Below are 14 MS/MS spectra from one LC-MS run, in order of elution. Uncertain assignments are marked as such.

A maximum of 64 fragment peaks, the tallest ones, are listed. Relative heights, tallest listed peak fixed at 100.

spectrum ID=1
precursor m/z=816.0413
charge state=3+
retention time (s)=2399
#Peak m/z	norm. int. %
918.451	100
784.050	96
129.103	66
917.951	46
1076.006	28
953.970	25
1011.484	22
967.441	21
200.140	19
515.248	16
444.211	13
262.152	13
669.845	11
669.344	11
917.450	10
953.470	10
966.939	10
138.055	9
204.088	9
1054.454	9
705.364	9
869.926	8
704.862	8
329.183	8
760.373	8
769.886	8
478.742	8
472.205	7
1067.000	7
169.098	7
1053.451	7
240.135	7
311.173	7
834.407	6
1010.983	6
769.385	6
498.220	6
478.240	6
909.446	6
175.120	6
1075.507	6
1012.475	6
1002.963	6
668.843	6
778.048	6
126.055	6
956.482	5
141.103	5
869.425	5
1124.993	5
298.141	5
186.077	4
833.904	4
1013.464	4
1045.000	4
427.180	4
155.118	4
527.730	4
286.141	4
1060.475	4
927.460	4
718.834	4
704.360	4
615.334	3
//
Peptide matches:
* AKEDAPAEEAPAAAAPAGDRQS(ph)SR	moderate, 80%
* AKEDAPAEEAPAAAAPAGDRQSS(ph)R	very weak, 5%
* something else	very weak, 15%
From protein: Myosin regulatory light chain 2 (Q1HPS0); Species: Bombyx mori
Annotated peaks (top candidate): 175.120 = y1, 200.140 = b2, 262.152 = y2, 298.141 = b6-NH3++, 311.173 = b3-H2O, 329.183 = b3, 427.180 = b4-NH3, 444.211 = b4, 478.240 = y9-H3PO4++, 498.220 = b5-NH3, 515.248 = b5, 615.334 = y5-H3PO4, 668.843 = y14-H3PO4++, 704.360 = y15-H3PO4++, 917.450 = y19-H3PO4++, 1053.451 = y9, 1054.454 = y9 isotope

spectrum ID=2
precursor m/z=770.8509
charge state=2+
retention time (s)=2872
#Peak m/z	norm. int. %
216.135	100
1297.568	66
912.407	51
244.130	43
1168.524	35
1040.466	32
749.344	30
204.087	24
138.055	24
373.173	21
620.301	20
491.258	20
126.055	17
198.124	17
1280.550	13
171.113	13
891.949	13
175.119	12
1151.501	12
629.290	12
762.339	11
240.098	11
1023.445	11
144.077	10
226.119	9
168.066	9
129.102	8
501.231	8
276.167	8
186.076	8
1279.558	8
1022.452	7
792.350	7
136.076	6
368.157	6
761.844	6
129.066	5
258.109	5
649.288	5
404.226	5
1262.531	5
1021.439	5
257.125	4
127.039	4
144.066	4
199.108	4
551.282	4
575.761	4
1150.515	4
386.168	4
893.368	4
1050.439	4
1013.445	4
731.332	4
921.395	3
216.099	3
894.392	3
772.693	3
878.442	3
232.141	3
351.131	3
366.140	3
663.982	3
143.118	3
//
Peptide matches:
* (cam)-SVEQQYEESQTR	weak, 55%
* something else	weak, 45%
Annotated peaks: 136.076 = imm(Y), 175.119 = y1, 216.099 = internal-SQ, 216.135 = a2, 226.119 = b2-H2O, 240.098 = internal-EQ-H2O, 244.130 = b2, 257.125 = internal-QQ, 258.109 = internal-EQ, 276.167 = y2, 368.157 = internal-EQQ-H2O, 373.173 = b3, 386.168 = internal-EQQ, 404.226 = y3, 491.258 = y4, 501.231 = b4, 575.761 = y9-H2O++, 620.301 = y5, 629.290 = b5, 649.288 = y10++, 731.332 = y6-H2O, 749.344 = y6, 761.844 = prec-H2O++, 762.339 = prec-NH3++, 792.350 = b6, 894.392 = y7-H2O, 912.407 = y7, 921.395 = b7, 1022.452 = y8-H2O, 1023.445 = y8-NH3, 1040.466 = y8, 1050.439 = b8, 1150.515 = y9-H2O, 1151.501 = y9-NH3, 1168.524 = y9, 1279.558 = y10-H2O, 1280.550 = y10-NH3, 1297.568 = y10

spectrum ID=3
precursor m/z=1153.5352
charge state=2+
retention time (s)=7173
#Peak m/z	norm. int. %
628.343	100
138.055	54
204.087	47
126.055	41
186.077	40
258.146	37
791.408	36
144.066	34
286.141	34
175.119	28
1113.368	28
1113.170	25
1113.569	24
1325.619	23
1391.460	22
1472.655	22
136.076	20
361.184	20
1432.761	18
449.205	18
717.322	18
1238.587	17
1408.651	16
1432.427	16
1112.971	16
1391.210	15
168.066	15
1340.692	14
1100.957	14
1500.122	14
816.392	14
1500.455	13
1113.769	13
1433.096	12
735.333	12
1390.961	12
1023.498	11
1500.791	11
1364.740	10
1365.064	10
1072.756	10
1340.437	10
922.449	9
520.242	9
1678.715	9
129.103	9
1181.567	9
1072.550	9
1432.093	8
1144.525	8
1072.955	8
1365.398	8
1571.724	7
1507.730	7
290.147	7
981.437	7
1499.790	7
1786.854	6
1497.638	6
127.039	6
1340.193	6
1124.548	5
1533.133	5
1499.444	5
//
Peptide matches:
* (cam)-DLYANTVM(ox)SGGTTMYPGIADR	weak, 55%
* D(cam)LYANTVM(ox)SGGTTMYPGIADR	very weak, 10%
* something else	very weak, 35%
Annotated peaks (top candidate): 136.076 = imm(Y), 175.119 = y1, 258.146 = a2, 286.141 = b2, 290.147 = y2, 361.184 = y3, 449.205 = b3, 520.242 = b4, 628.343 = y6, 717.322 = b6-H2O, 735.333 = b6, 791.408 = y7, 816.392 = b7-H2O, 922.449 = y8, 981.437 = b8, 1023.498 = y9, 1124.548 = y10, 1144.525 = prec-H2O++, 1181.567 = y11, 1238.587 = y12, 1325.619 = y13, 1408.651 = y14-CH4SO, 1472.655 = y14, 1497.638 = b14-H2O, 1507.730 = y15-CH4SO, 1571.724 = y15, 1678.715 = b15

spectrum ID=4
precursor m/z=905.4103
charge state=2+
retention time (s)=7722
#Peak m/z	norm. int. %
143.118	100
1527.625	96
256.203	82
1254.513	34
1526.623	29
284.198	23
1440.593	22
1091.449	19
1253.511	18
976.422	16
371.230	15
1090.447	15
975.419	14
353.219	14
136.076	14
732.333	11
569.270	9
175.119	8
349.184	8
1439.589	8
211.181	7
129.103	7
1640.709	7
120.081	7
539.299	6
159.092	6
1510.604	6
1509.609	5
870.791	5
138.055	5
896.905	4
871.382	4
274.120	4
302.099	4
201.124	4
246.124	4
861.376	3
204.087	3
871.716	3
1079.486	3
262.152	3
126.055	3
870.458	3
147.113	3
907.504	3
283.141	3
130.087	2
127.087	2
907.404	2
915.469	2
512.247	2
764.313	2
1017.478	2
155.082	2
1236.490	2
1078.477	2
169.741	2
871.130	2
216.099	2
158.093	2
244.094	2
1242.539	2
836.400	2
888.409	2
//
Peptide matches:
* (cam)-LISWYDNEYGYSSR	moderate, 70%
* something else	very weak, 30%
Annotated peaks: 136.076 = imm(Y), 143.118 = a1, 158.093 = y1-NH3, 159.092 = imm(W), 175.119 = y1, 201.124 = internal-IS, 216.099 = internal-NE-CO, 244.094 = internal-NE, 246.124 = internal-SW-CO, 256.203 = a2, 262.152 = y2, 274.120 = internal-SW, 284.198 = b2, 349.184 = y3, 353.219 = b3-H2O, 371.230 = b3, 512.247 = y4, 539.299 = b4-H2O, 569.270 = y5, 732.333 = y6, 861.376 = y7, 896.905 = prec-NH3++, 975.419 = y8, 976.422 = y8 isotope, 1090.447 = y9, 1091.449 = y9 isotope, 1236.490 = y10-NH3, 1253.511 = y10, 1439.589 = y11, 1509.609 = y12-NH3, 1510.604 = y12-NH3 isotope, 1526.623 = y12

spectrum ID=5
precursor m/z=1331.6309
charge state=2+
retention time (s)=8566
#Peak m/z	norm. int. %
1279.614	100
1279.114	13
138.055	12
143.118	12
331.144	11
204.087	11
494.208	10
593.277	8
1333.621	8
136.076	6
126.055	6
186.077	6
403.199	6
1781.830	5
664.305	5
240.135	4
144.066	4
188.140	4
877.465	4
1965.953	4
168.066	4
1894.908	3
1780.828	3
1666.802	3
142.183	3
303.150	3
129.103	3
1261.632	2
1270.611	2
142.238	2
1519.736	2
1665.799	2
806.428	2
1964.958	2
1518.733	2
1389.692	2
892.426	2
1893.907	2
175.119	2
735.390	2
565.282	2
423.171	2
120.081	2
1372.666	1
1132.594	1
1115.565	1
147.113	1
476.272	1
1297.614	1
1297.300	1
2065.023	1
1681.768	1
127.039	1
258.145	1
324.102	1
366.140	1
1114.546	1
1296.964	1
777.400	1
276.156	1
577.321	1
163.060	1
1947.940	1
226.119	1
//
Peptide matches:
* (cam)-LC(cam)YVALDFEQEMQTAAASTSLEK	strong, 90%
Share of listed intensity explained: 23%; Cleavages seen: 12 of 22; From protein: Actin, muscle-type A2 (P07837); Species: Bombyx mori
Annotated peaks: 120.081 = imm(F), 129.103 = y1-H2O, 136.076 = imm(Y), 143.118 = a1, 147.113 = y1, 258.145 = y2-H2O, 276.156 = y2, 303.150 = a2, 331.144 = b2, 423.171 = internal-C(cam)YV, 476.272 = y4, 494.208 = b3, 565.282 = a4, 577.321 = y5, 593.277 = b4, 735.390 = y7, 777.400 = b6, 806.428 = y8, 877.465 = y9, 892.426 = b7

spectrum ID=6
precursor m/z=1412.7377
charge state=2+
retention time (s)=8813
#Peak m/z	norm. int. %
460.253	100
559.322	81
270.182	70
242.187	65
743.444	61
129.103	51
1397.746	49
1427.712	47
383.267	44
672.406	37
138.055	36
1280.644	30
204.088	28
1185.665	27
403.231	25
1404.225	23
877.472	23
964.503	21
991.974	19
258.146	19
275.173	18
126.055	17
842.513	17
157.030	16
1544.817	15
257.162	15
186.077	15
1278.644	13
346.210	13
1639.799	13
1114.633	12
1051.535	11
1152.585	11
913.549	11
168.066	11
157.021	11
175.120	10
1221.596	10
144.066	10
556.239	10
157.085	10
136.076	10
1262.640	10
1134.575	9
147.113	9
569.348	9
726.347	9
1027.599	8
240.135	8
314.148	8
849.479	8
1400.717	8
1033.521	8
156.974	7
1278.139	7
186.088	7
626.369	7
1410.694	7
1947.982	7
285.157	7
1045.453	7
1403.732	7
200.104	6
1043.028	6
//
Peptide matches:
* (cam)-VIIWGNHSSTQFPDASNAVAIVGGAQK	moderate, 65%
* something else	very weak, 35%
Annotated peaks: 129.103 = a1, 147.113 = y1, 186.088 = internal-NA, 200.104 = internal-AQ, 242.187 = a2, 257.162 = y2-H2O, 258.146 = y2-NH3, 270.182 = b2, 275.173 = y2, 285.157 = internal-NAV, 314.148 = internal-GGAQ, 346.210 = y3, 383.267 = b3, 403.231 = y4, 460.253 = y5, 556.239 = internal-PDASNA, 559.322 = y6, 569.348 = b4, 626.369 = b5, 672.406 = y7, 743.444 = y8, 842.513 = y9, 849.479 = a7, 877.472 = b7, 913.549 = y10, 964.503 = b8, 991.974 = b18++, 1027.599 = y11, 1033.521 = b9-H2O, 1043.028 = y21++, 1051.535 = b9, 1114.633 = y12, 1134.575 = b10-H2O, 1152.585 = b10, 1185.665 = y13, 1221.596 = y24++, 1262.640 = b11-H2O, 1278.139 = y25++, 1278.644 = y25++ isotope, 1280.644 = b11, 1397.746 = y15, 1403.732 = prec-H2O++, 1404.225 = prec-NH3++, 1410.694 = b12-NH3, 1427.712 = b12, 1544.817 = y16, 1639.799 = b14, 1947.982 = y20

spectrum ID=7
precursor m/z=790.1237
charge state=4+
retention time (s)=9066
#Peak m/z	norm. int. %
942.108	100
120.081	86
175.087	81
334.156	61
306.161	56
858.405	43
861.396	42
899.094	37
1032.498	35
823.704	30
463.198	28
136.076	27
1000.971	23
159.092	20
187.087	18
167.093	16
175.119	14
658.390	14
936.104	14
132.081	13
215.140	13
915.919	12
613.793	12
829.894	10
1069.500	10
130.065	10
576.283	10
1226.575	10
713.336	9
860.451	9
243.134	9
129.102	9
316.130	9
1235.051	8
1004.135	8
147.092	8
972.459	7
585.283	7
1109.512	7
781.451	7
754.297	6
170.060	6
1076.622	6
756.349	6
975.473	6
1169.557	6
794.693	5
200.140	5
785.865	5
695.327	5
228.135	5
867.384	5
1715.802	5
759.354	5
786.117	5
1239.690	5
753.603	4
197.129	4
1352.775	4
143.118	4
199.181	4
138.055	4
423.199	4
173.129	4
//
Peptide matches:
* FWEIISDEHGIDPTGAYH(cam)GDSDLQLER	moderate, 70%
* something else	very weak, 30%
Annotated peaks: 120.081 = imm(F), 136.076 = imm(Y), 159.092 = imm(W), 175.119 = y1, 215.140 = internal-EI-CO, 243.134 = internal-EI, 306.161 = a2, 316.130 = internal-WE, 334.156 = b2, 423.199 = internal-HGID, 463.198 = b3, 576.283 = b4, 613.793 = y10++, 658.390 = y5, 695.327 = y11++, 713.336 = y19+++, 756.349 = y20+++, 759.354 = y13++, 785.865 = prec-NH3++++, 786.117 = prec-NH3++++ isotope, 794.693 = y21+++, 823.704 = y22+++, 858.405 = y15++, 860.451 = y7, 861.396 = y23+++, 899.094 = y24+++, 915.919 = y16++, 942.108 = y25+++, 972.459 = y17++, 975.473 = y8, 1000.971 = y18++, 1004.135 = y26+++, 1032.498 = y9, 1069.500 = y19++, 1226.575 = y10, 1235.051 = y22++, 1715.802 = y15

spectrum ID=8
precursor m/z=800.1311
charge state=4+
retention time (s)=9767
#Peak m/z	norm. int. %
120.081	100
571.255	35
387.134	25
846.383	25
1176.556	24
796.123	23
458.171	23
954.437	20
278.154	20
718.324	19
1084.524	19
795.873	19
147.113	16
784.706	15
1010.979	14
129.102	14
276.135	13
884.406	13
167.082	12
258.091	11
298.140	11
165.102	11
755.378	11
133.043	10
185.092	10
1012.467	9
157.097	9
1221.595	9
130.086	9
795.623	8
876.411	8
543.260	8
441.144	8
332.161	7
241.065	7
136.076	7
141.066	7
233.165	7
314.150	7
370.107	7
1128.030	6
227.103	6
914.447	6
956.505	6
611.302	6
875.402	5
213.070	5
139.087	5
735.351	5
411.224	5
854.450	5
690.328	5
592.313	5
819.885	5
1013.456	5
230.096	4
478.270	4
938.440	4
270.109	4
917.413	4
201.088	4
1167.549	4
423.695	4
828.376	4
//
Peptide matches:
* C(cam)PEALFQPSVLGMESC(cam)GIHETVYNSIMK	moderate, 75%
* something else	very weak, 25%
Annotated peaks: 120.081 = imm(F), 129.102 = y1-H2O, 130.086 = y1-NH3, 133.043 = a1, 136.076 = imm(Y), 147.113 = y1, 157.097 = internal-PS-CO, 167.082 = internal-PS-H2O, 185.092 = internal-PS, 201.088 = internal-EA, 227.103 = internal-PE, 230.096 = a2, 258.091 = b2, 276.135 = internal-FQ, 278.154 = y2, 298.140 = internal-PEA, 387.134 = b3, 411.224 = internal-PEAL, 458.171 = b4, 478.270 = y4, 543.260 = a5, 571.255 = b5, 592.313 = y5, 611.302 = y10++, 690.328 = y18+++, 718.324 = b6, 755.378 = y6, 784.706 = y21+++, 795.623 = prec-H2O++++, 795.873 = prec-NH3++++, 796.123 = prec-NH3++++ isotope, 819.885 = y14++, 828.376 = b7-H2O, 846.383 = b7, 854.450 = y7, 875.402 = y15-H2O++, 876.411 = y23+++, 884.406 = y15++, 1012.467 = b9-H2O, 1128.030 = y20++, 1167.549 = y21-H2O++, 1176.556 = y21++, 1221.595 = y10

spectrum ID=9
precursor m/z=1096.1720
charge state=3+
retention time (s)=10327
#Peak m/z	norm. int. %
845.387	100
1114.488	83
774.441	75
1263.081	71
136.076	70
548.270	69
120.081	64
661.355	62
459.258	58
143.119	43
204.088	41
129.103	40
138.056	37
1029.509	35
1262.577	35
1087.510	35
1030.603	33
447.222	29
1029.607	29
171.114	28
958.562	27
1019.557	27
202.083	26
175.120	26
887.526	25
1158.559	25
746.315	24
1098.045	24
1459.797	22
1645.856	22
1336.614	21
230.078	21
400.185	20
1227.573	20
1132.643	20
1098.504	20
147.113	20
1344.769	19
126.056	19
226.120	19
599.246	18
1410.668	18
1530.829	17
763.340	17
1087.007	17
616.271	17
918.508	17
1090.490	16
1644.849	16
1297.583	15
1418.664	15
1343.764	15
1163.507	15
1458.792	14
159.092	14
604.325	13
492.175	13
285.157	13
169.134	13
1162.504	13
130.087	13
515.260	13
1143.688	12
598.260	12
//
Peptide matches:
* SNTGGQAFPQC(cam)VFDHWQVLPGDPC(cam)EPQSK	strong, 90%
Share of listed intensity explained: 38%; Cleavages seen: 8 of 28
Annotated peaks: 120.081 = imm(F), 129.103 = y1-H2O, 130.087 = y1-NH3, 147.113 = y1, 159.092 = imm(W), 202.083 = b2, 459.258 = y4, 598.260 = b7-H2O, 599.246 = b7-NH3, 616.271 = b7, 746.315 = b8-NH3, 763.340 = b8, 845.387 = y7, 1087.007 = b19++, 1087.510 = b19++ isotope, 1090.490 = prec-NH3+++, 1114.488 = y10, 1227.573 = y11, 1262.577 = y21++, 1263.081 = y21++ isotope

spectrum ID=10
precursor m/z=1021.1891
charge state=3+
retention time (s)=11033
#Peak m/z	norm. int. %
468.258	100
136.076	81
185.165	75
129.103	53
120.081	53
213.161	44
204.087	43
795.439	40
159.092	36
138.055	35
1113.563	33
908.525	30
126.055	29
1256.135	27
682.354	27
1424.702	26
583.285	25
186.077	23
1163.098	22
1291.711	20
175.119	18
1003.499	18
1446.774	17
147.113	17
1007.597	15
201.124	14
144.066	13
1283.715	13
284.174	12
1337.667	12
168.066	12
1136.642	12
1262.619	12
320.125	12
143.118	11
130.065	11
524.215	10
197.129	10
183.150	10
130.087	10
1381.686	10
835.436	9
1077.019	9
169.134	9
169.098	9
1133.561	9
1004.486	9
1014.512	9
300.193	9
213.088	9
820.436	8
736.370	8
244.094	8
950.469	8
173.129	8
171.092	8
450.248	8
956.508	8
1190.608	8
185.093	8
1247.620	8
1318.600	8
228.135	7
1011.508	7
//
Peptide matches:
* VLSSYWVAQDSSYKYFEVILVDPSHK with an M+1 precursor	very strong, 99%
Share of listed intensity explained: 71%; Cleavages seen: 18 of 25; From protein: Ribosomal protein L15 (RpL15, Q5UAS3); Species: Bombyx mori
Annotated peaks: 120.081 = imm(F), 129.103 = y1-H2O, 130.087 = y1-NH3, 136.076 = imm(Y), 147.113 = y1, 159.092 = imm(W), 173.129 = internal-LS-CO, 185.093 = internal-PS, 185.165 = a2, 201.124 = internal-LS, 213.088 = internal-DP, 213.161 = b2, 244.094 = internal-QD, 284.174 = y2, 300.193 = b3, 450.248 = y4-H2O, 468.258 = y4, 524.215 = internal-SSYW, 583.285 = y5, 682.354 = y6, 736.370 = b6, 795.439 = y7, 835.436 = b7, 908.525 = y8, 956.508 = y16++, 1007.597 = y9, 1077.019 = b18++, 1113.563 = y19++, 1133.561 = b19++, 1136.642 = y10, 1163.098 = y20++, 1247.620 = y21-NH3++, 1256.135 = y21++, 1283.715 = y11, 1337.667 = y22++, 1424.702 = y24++, 1446.774 = y12

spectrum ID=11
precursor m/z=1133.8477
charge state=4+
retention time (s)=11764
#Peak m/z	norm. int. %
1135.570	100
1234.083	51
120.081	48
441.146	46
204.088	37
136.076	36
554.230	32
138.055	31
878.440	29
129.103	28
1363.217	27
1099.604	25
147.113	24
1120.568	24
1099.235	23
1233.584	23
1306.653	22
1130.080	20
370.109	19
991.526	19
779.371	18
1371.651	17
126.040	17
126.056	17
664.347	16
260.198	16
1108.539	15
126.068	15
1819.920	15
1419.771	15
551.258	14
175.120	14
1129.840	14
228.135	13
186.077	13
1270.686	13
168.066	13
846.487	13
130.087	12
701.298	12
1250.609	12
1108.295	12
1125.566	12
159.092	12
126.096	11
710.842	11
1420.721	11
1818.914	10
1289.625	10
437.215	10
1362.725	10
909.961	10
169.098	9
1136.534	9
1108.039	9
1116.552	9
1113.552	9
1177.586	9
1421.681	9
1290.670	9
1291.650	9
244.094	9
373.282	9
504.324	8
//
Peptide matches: unassigned

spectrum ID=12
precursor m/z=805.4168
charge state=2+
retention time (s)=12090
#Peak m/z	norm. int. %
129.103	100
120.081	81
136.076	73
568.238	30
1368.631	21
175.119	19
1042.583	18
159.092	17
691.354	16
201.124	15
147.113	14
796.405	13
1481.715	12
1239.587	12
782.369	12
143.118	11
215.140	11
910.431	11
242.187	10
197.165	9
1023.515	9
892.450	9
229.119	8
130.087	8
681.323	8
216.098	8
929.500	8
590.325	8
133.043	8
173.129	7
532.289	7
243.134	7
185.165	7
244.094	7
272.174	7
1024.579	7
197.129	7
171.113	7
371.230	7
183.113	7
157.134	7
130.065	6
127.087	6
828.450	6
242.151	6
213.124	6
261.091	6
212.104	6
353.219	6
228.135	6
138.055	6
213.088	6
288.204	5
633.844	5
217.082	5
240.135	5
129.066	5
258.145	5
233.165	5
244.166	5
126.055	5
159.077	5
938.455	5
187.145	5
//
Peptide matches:
* KLETDLTSDMLLSGS	weak, 40%
* LGSLADTIFTSMEPK	very weak, 30%
* something else	very weak, 30%
Annotated peaks (top candidate): 242.187 = b2, 353.219 = b3-H2O, 371.230 = b3, 796.405 = prec-H2O++, 910.431 = y9, 1023.515 = y10, 1239.587 = y12, 1368.631 = y13, 1481.715 = y14

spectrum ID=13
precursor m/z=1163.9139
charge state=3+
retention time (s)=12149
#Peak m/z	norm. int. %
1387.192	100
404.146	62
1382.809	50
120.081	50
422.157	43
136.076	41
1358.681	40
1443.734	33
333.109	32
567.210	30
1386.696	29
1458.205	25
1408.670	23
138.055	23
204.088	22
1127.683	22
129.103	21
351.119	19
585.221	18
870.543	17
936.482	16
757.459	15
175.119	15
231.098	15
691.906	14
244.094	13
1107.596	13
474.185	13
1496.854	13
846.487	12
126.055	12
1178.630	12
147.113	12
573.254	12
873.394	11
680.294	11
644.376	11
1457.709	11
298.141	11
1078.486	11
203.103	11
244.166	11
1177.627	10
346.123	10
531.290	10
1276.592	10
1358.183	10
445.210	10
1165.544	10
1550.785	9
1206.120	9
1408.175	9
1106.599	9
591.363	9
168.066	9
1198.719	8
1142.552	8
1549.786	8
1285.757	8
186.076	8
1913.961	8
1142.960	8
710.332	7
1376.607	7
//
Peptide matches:
* DVTFLNDC(cam)IGPEVETAC(cam)ANPSAGSIILLENLR with an M+1 precursor	moderate, 80%
* DVTFLN(deam)DC(cam)IGPEVETAC(cam)ANPSAGSIILLENLR	very weak, 5%
Annotated peaks (top candidate): 120.081 = imm(F), 175.119 = y1, 298.141 = b3-H2O, 445.210 = b4-H2O, 531.290 = y4, 644.376 = y5, 691.906 = y13++, 757.459 = y6, 870.543 = y7, 1078.486 = b9, 1127.683 = y10, 1198.719 = y11, 1206.120 = y23++, 1285.757 = y12, 1382.809 = y13, 1496.854 = y14

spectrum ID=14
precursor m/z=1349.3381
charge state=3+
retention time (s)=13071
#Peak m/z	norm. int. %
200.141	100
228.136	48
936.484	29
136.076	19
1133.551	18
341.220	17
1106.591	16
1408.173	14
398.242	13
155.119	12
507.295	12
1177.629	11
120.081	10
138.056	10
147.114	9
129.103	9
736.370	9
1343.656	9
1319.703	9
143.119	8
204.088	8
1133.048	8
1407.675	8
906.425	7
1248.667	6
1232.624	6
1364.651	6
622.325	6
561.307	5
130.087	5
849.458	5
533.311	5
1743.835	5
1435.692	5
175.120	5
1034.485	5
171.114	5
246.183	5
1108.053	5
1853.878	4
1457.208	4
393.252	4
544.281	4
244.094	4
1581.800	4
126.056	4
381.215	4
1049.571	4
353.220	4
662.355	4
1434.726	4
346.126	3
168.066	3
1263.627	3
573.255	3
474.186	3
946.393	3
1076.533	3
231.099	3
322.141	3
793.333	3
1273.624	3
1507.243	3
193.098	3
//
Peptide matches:
* (cam)-GILGYTEDQVVSSDFIGDSHSSIFDAAAGISLNDNFVK	moderate, 75%
* something else	very weak, 25%
Annotated peaks: 120.081 = imm(F), 129.103 = y1-H2O, 130.087 = y1-NH3, 136.076 = imm(Y), 143.119 = internal-LG-CO, 147.114 = y1, 171.114 = internal-LG, 200.141 = a2, 228.136 = b2, 231.099 = internal-TE, 244.094 = internal-DQ, 246.183 = y2, 322.141 = internal-GYT, 341.220 = b3, 346.126 = internal-TED, 393.252 = y3, 398.242 = b4, 474.186 = internal-TEDQ, 507.295 = y4, 533.311 = a5, 561.307 = b5, 622.325 = y5, 662.355 = b6, 736.370 = y6, 849.458 = y7, 906.425 = b8, 936.484 = y8, 1034.485 = b9, 1049.571 = y9, 1106.591 = y10, 1133.048 = y22++, 1133.551 = b10, 1177.629 = y11, 1232.624 = b11, 1248.667 = y12, 1319.703 = y13, 1343.656 = prec-NH3+++, 1407.675 = y27++, 1408.173 = y27++ isotope, 1434.726 = y14, 1457.208 = y28++, 1581.800 = y15

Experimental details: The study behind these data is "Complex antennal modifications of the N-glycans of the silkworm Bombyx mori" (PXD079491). Organism(s): Bombyx mori. Silkworm proteins, HILIC-enriched and trypsin-digested in solution (or gel bands in-gel digested), run on an Ultimate 3000 nano-HPLC with PepMap precolumn and a Q Exactive HF by LC-MS/MS. Proteins were proteolysed with trypsin. Which instrument and fragmentation? Q Exactive HF and HCD.